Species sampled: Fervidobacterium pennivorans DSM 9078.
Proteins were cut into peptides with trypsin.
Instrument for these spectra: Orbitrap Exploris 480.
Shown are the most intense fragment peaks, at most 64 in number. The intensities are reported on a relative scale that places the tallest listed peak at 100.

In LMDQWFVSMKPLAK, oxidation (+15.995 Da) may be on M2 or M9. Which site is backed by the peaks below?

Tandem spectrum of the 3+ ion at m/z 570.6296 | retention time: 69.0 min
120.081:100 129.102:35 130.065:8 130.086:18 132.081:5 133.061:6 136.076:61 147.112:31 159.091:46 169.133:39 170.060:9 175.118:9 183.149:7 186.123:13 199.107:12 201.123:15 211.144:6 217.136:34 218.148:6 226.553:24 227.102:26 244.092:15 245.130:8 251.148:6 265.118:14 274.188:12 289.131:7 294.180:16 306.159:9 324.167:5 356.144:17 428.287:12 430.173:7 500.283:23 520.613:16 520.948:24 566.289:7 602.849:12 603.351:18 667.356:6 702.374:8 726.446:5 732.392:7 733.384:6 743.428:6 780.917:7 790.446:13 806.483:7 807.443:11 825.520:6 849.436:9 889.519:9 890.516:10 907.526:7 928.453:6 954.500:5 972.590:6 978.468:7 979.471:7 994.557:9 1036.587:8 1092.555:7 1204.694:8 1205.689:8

Compatible with y7 at 790.446, y8 at 889.519 and y9 at 1036.587: M9. Not compatible: M2. Site: M9. Peptide: LMDQWFVSM[Oxidation]KPLAK.

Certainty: very high
Marked peaks: 120.081 = Imm-F, 129.102 = y1-H2O, 130.086 = y1-NH3, 147.112 = y1, 159.091 = Imm-W, 201.123 = y2-NH3, 217.136 = a2, 218.148 = y2, 245.130 = b2, 428.287 = y4, 430.173 = DQW internal, 667.356 = y11-NH3(2+), 726.446 = y7-CH4SO, 733.384 = y12(2+), 790.446 = y7, 825.520 = y8-CH4SO, 889.519 = y8, 890.516 = y8 iso1, 972.590 = y9-CH4SO, 1036.587 = y9